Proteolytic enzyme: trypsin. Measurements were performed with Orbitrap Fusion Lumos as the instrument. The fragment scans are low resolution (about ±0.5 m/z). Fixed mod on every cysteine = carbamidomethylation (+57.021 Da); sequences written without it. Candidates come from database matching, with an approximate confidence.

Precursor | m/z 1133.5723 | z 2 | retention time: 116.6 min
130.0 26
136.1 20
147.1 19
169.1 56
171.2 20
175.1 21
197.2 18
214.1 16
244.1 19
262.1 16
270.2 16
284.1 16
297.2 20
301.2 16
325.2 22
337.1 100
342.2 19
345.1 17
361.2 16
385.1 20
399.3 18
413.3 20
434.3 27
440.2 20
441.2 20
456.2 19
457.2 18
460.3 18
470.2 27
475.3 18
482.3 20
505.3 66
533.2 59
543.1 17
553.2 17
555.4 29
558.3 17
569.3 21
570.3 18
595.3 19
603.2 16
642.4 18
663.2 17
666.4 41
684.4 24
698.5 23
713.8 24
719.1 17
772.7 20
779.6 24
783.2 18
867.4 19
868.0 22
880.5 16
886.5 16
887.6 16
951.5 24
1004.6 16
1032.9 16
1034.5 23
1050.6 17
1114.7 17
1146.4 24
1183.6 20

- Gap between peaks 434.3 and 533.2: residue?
  That is a gap of 98.9, so it matches valine (V) (residue mass 99.1).

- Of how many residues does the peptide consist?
  The peptide is 21 residues long.

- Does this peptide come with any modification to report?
  Modified: yes (cyclisation to pyroglutamate on the N-terminus).

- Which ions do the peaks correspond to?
  175.1 = y1; 337.1 = b3; 361.2 = y2; 434.3 = b4; 505.3 = a5; 533.2 = b5; 595.3 = y4; 666.4 = y5; 880.5 = y7; 887.6 = b9; 951.5 = y8; 1050.6 = y9

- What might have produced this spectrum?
  (pyro)-QPQPVPGVTAEEVATIASFWR
Est. probability: 0.90
Alternatives: none

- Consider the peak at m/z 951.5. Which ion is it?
  Assignment for m/z 951.5: y8, i.e. the last 8 residues (ATIASFWR), charge 1+.

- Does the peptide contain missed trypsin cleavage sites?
  The peptide contains none.

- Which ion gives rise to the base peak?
  The peak at m/z 337.1 belongs to b3, i.e. the first 3 residues (QPQ), charge 1+.